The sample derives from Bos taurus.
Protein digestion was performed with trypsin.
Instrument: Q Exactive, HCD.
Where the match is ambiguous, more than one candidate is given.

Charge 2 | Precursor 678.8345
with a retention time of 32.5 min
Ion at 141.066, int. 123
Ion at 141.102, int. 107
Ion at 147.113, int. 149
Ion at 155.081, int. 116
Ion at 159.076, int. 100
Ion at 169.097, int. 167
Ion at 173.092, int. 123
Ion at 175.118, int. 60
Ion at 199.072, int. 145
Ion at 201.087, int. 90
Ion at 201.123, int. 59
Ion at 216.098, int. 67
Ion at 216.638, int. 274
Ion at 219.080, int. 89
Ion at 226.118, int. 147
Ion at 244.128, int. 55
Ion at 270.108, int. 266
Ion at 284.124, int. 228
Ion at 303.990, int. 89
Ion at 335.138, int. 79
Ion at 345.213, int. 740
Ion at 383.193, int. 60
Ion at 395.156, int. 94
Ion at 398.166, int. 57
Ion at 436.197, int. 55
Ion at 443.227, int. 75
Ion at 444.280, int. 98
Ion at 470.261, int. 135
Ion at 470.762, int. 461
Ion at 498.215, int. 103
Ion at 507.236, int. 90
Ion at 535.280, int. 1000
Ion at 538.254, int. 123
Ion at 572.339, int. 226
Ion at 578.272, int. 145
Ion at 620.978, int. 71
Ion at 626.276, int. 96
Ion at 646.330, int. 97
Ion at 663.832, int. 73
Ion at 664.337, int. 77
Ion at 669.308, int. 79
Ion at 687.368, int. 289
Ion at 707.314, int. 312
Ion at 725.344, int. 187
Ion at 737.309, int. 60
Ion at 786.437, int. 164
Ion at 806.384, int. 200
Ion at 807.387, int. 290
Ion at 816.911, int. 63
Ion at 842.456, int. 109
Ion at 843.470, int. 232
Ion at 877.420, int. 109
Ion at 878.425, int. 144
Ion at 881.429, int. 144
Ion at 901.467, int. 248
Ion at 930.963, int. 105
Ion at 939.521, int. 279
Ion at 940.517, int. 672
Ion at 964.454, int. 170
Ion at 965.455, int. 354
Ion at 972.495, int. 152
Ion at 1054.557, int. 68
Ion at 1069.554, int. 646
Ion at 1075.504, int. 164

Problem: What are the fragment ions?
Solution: 147.113 y1+ +K, 345.213 y3+ +PT, 444.280 y4+ +V, 572.339 y6+ +GA, 687.368 y7+ +D, 786.437 y8+ +V, 901.467 y9+ +D, 972.495 y10+ +A, 1069.554 y11+ +P, 535.280 y11++, 159.076 b2+ +AS, 141.066 b2-H2O+, 270.108 b3-H2O+, 284.124 internal PAD, 383.193 internal PADV, 498.215 internal PADVD

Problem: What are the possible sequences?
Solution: ASEPADVDGAVPTK, 0.99
Probably co-isolated: ATAM[+15.9949]SAVEAATC[+57.0215]R [z=2] - 173.092 b2+, 175.118 y1+, 244.128 b3+, 436.197 y3+, 507.236 y4+, 578.272 y5+, 707.314 y6+, 806.384 y7+, 877.420 y8+, 964.454 y9+